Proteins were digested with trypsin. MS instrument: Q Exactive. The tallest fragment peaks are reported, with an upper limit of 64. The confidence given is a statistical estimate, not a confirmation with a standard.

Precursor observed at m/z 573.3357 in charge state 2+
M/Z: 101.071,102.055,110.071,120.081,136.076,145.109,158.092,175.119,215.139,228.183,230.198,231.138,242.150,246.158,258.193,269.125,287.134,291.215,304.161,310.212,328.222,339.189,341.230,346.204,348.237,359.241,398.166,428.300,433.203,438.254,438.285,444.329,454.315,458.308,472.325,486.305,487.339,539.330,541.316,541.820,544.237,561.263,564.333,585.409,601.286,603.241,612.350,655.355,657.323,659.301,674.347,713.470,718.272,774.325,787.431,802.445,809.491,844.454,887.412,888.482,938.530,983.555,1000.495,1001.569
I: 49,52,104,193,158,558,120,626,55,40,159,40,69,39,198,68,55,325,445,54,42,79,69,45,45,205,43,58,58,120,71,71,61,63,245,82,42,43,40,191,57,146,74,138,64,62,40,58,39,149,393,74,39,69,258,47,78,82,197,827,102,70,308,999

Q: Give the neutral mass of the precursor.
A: 1144.657 Da. Working: subtract the proton mass 1.00728 from the m/z, then multiply by 2.

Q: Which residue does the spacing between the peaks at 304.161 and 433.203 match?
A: The interval measures 129.042 and matches glutamate (E), residue mass 129.043.

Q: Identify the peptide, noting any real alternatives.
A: (+144.10)-LTILQEER [confident]

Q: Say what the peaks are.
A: 888.482 is y7, 175.119 is y1, 145.109 is whole tag, 304.161 is y2, 674.347 is y5, 787.431 is y6, 472.325 is b3, 359.241 is b2, 258.193 is b1, 230.198 is a1, 561.263 is y4, 585.409 is b4, 158.092 is y1-NH3, 564.333 is p-H2O 2+, 713.470 is b5, 444.329 is a3, 242.150 is internal-LQ, 341.230 is b2-H2O, 454.315 is b3-H2O, 433.203 is y3, 544.237 is y4-NH3, 215.139 is internal-TI, 287.134 is y2-NH3, 310.212 is internal-TIL-H2O, 102.055 is imm. E, 101.071 is imm. Q, 328.222 is internal-TIL, 657.323 is y5-NH3

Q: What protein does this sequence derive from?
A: Golgb1 protein (Golgb1, B2RWW2), residues 1530 to 1537.